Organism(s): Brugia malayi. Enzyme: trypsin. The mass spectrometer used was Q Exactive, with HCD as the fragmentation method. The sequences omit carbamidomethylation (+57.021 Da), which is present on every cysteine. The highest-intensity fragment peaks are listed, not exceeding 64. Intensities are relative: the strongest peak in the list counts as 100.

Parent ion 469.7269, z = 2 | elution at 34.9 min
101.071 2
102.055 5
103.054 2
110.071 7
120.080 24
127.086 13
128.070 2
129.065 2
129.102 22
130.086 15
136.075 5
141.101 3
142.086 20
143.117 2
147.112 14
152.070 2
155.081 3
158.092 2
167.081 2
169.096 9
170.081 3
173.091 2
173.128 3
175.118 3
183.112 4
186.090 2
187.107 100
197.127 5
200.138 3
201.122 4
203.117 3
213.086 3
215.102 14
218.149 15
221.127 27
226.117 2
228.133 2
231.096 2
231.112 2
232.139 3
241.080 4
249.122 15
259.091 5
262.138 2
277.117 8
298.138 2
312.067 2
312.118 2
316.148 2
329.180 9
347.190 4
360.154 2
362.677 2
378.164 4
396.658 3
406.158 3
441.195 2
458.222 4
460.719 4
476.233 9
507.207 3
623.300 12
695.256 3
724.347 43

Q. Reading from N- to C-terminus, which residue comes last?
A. Lysine, symbol K.

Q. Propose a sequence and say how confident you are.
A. DVTFEEAK
Certainty: almost certain
Alternative assignments: none found

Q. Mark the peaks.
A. 102.06 = imm. E; 120.08 = imm. F; 129.10 = y1-H2O; 130.09 = y1-NH3; 147.11 = y1; 187.11 = a2; 200.14 = y2-H2O; 201.12 = y2-NH3; 215.10 = b2; 218.15 = y2; 221.13 = int(TF-CO); 231.10 = int(EE-CO); 231.11 = int(TF-H2O); 241.08 = int(EE-H2O); 249.12 = int(TF); 259.09 = int(EE); 277.12 = int(FE); 298.14 = b3-H2O; 316.15 = b3; 329.18 = y3-H2O; 347.19 = y3; 360.15 = int(TFE-H2O); 362.68 = y6++; 378.16 = int(TFE); 406.16 = int(FEE); 458.22 = y4-H2O; 460.72 = prec-H2O++; 476.23 = y4; 507.21 = int(TFEE); 623.30 = y5; 724.35 = y6

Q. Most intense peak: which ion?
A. m/z: 187.107 | Ion: a2 | Description: the first 2 residues (DV), charge 1+, minus CO

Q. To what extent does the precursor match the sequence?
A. Computed m/z 469.7269, giving 0.0 ppm error.

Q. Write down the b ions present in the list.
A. b2 and b3.

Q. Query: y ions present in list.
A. y1, y2, y3, y4, y5 and y6.